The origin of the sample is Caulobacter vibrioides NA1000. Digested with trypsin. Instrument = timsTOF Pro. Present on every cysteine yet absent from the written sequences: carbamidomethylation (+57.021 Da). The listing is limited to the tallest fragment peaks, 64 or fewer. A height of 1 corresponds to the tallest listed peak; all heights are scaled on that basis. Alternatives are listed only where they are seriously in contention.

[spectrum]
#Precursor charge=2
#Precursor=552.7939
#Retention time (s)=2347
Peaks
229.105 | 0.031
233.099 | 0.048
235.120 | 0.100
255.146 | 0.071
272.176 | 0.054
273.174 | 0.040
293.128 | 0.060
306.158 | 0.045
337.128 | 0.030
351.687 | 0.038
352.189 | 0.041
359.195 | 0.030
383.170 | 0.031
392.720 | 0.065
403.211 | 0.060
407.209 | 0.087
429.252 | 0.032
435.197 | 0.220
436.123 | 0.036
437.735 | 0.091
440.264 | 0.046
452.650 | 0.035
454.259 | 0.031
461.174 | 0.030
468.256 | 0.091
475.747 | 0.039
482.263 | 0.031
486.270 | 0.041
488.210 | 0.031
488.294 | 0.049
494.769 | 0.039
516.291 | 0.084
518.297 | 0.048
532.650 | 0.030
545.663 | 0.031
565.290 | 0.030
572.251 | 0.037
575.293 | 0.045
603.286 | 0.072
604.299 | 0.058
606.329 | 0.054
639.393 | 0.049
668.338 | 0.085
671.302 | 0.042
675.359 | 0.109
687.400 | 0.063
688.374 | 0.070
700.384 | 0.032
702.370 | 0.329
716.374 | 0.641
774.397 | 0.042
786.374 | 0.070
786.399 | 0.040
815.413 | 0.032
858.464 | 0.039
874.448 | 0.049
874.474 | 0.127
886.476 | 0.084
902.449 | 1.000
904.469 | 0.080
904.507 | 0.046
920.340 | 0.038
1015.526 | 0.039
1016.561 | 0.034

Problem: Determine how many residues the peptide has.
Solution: The peptide is 10 residues long.

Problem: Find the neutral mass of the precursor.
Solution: 1103.573 Da, which is the difference m/z − 1.00728 multiplied by 2.

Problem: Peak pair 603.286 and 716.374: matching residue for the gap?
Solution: The interval measures 113.088 and matches leucine or isoleucine (L/I), residue mass 113.084.

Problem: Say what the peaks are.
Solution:
ion	m/z
y8	904.507
b4	435.197
b6	603.286
b7	716.374
b8	902.449
b9	1015.526
a6	575.293
a7	688.374
a8	874.448
internal HPA	306.158
internal PALW	468.256
internal PHPAL	516.291
internal PHPALW	702.370

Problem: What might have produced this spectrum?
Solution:
1. AEPHPALWLA 99%

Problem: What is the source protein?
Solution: HemY domain membrane protein (CCNA_00073, A0A0H3C3P8), residues 295 to 304.

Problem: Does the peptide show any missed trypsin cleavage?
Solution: No.

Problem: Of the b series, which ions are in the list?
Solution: b4, b6, b7, b8 and b9.